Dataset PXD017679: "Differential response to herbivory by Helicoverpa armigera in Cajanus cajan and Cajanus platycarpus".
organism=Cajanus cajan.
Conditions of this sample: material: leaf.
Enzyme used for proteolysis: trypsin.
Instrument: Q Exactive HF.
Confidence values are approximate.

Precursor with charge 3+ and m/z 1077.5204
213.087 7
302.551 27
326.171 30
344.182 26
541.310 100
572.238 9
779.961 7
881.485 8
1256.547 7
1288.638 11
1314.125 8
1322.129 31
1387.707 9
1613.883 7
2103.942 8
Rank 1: ETIMLPGC[+57.0215]DYNHWLIVMEFPKDPAPTR
Probability correct: 0.90
Modifications: carbamidomethylation on C8
Chemical formula: C146H220N36O41S3
Calculated monoisotopic mass: 3229.5399 Da
Mass error: -0.2 ppm
Intensity explained: 77%
Bonds covered: 7 of 26
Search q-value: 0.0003
From protein: MORF/ORRM1/DAG-like MORF domain-containing protein (KK1_029825, A0A151S0W7)
Species: Cajanus cajan
Order not fixed by the main ion series: E1-I3, M4-L5, P6-W13, M17-F19, P20-D22, P23-R27
Marked peaks: y5 (541.310), y8 +PKD (881.485), y11 +MEF (1288.638), y12 +V (1387.707), y14 +LI (1613.883), y22²⁺ (1322.129), b3 +ETI (344.182), b2-H2O (213.087), b3-H2O (326.171)